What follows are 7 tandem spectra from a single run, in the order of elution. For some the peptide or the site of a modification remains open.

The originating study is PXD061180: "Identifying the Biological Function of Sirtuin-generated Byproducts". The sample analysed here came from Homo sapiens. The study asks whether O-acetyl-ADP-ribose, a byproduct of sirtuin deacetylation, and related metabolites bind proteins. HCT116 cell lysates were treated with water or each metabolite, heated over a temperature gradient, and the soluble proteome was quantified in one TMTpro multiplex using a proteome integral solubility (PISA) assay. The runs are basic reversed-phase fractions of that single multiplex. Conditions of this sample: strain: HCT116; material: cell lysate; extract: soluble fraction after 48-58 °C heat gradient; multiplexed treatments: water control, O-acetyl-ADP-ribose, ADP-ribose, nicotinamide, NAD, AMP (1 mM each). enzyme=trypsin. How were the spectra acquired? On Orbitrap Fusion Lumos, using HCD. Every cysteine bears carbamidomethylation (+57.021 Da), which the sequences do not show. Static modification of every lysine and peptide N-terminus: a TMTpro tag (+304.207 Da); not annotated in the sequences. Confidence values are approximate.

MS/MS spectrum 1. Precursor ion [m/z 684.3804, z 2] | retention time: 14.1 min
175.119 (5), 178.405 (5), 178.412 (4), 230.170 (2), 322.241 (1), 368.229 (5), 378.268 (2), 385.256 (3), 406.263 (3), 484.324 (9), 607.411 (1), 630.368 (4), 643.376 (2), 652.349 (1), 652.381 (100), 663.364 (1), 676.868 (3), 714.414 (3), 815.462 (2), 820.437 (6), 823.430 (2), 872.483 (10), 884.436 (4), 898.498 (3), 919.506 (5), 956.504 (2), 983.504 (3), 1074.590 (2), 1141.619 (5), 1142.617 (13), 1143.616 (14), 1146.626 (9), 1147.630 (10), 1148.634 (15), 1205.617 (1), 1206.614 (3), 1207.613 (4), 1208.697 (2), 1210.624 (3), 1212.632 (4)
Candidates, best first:
- TM[Oxidation]TTEVPLR (confidence 0.90)
Peak identities: y_1 175.119 | y_3-NH3 368.229 | a_1 378.268 | y_3 385.256 | b_1 406.263 | y_4 484.324 | parent-CH4SO^2+ 652.381 | y_6 714.414 | y_7 815.462 | b_5-CH4SO 820.437 | b_5 884.436 | y_8-CH4SO 898.498 | b_6-CH4SO 919.506 | b_6 983.504

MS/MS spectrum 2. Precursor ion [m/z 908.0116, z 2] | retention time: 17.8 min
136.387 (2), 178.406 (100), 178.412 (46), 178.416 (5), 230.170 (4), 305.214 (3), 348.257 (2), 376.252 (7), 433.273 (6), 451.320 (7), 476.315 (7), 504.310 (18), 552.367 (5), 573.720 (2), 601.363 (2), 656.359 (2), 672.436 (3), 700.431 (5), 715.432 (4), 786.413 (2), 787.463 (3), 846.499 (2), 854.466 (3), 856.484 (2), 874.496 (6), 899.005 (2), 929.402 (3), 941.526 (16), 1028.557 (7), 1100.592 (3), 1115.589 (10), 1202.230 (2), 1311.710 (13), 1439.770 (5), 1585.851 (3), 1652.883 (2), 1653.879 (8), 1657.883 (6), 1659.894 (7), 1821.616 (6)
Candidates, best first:
- AGAPVSSPEYTK (confidence 0.99)
Peak identities: whole tag 305.214 | a_1 348.257 | b_1 376.252 | b_2 433.273 | y_1 451.320 | a_3 476.315 | b_3 504.310 | y_2 552.367 | b_4 601.363 | y_9^2+ 656.359 | a_5 672.436 | b_5 700.431 | y_3 715.432 | b_6 787.463 | a_7 846.499 | b_7-H2O 856.484 | b_7 874.496 | parent-H2O^2+ 899.005 | y_5 941.526 | y_6 1028.557 | b_9 1100.592 | y_7 1115.589 | y_9 1311.710 | y_11 1439.770

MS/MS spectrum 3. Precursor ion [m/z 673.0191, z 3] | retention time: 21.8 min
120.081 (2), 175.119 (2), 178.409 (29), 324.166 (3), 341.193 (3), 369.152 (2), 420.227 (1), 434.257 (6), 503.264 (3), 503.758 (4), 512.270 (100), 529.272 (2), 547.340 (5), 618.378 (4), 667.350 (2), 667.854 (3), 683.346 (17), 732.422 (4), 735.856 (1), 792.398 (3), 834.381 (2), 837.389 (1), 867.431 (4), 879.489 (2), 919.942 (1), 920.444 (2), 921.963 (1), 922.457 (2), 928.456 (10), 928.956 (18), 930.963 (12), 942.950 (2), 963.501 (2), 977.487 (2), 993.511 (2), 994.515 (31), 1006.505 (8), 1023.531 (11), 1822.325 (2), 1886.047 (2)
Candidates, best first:
- ELANFDPSRPGP[Oxidation]PSGR (confidence 0.30)
- ELANFDPSRPGPP[Oxidation]SGR (confidence 0.30)
- ELANFDPSRP[Oxidation]GPPSGR (confidence 0.15)
Localization is not certain.
Peak identities, taking the likeliest candidate: Imm-F 120.081 | y_1 175.119 | internal PSR 341.193 | y_8^2+ 420.227 | b_1 434.257 | y_10-H2O^2+ 503.264 | y_10-NH3^2+ 503.758 | y_10^2+ 512.270 | y_5 529.272 | b_2 547.340 | b_3 618.378 | b_9^2+ 667.854 | y_7 683.346 | b_4 732.422 | y_14^2+ 735.856 | y_15^2+ 792.398 | b_5 879.489 | b_15^2+ 921.963 | b_15^2+ iso1 922.457 | b_6-NH3 977.487 | b_6 994.515 | y_10-NH3 1006.505 | y_10 1023.531

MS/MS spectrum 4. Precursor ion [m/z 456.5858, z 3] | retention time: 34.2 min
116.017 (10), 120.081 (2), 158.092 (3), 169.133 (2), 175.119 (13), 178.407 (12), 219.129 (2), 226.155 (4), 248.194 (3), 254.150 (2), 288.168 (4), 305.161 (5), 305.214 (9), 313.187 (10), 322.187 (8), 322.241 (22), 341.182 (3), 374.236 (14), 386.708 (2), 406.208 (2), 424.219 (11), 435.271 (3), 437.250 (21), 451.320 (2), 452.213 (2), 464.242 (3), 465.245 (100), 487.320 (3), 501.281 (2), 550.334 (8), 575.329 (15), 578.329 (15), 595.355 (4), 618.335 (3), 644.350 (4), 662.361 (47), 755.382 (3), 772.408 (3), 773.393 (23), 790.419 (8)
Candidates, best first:
- CLQSGT[Dehydrated]LFR (confidence 0.90)
Peak identities: Imm-F 120.081 | y_1-NH3 158.092 | y_1 175.119 | internal GT[Dehydrated]L 254.150 | y_5^2+ 288.168 | y_2-NH3 305.161 | whole tag 305.214 | y_2 322.187 | internal SGT[Dehydrated]L 341.182 | y_7-H2O^2+ 386.708 | y_3 435.271 | a_1 437.250 | b_1 465.245 | y_4-NH3 501.281 | a_2 550.334 | y_5 575.329 | b_2 578.329 | y_6-H2O 644.350 | y_6 662.361 | y_7-H2O 772.408 | y_7-NH3 773.393 | y_7 790.419

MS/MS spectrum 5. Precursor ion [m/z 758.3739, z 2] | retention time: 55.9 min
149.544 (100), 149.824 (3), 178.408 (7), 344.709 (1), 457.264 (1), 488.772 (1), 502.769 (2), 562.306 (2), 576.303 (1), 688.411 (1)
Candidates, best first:
- VFHVGCFVCS (confidence 0.85)
Peak identities: b_6^2+ 502.769 | b_7^2+ 576.303 | b_3 688.411

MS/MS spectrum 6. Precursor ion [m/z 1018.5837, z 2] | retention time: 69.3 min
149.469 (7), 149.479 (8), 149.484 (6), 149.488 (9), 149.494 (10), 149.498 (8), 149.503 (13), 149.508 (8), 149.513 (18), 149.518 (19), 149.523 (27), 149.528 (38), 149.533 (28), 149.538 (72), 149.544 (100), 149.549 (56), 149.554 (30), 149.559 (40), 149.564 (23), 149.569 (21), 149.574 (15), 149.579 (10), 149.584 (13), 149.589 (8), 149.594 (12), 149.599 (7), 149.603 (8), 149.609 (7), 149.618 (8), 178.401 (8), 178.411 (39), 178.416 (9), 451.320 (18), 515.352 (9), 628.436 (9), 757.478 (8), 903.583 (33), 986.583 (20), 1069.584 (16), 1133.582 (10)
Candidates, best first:
- PLLEM[Oxidation]NDPELLK (confidence 0.70)
Peak identities: y_1 451.320 | b_2 515.352 | b_3 628.436 | b_4 757.478 | y_5 903.583 | parent-CH4SO^2+ 986.583 | b_7-CH4SO 1069.584 | b_7 1133.582

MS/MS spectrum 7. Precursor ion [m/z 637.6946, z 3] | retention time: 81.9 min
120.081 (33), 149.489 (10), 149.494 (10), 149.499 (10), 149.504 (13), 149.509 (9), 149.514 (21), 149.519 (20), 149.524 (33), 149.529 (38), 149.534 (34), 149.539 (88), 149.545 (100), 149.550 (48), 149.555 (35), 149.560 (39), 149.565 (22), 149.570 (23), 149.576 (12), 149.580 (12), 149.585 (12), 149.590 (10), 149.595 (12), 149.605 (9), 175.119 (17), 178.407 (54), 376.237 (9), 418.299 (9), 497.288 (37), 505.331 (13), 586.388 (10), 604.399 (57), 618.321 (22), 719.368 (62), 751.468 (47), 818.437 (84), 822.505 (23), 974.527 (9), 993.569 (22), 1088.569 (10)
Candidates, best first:
- LSVFANGVVTSIQDR as its M+1 isotope (confidence 0.99)
Peak identities: Imm-F 120.081 | y_1 175.119 | b_1 418.299 | b_2 505.331 | b_3-H2O 586.388 | b_3 604.399 | y_5 618.321 | y_6 719.368 | b_4 751.468 | y_7 818.437 | b_5 822.505 | y_9 974.527 | b_7 993.569 | y_10 1088.569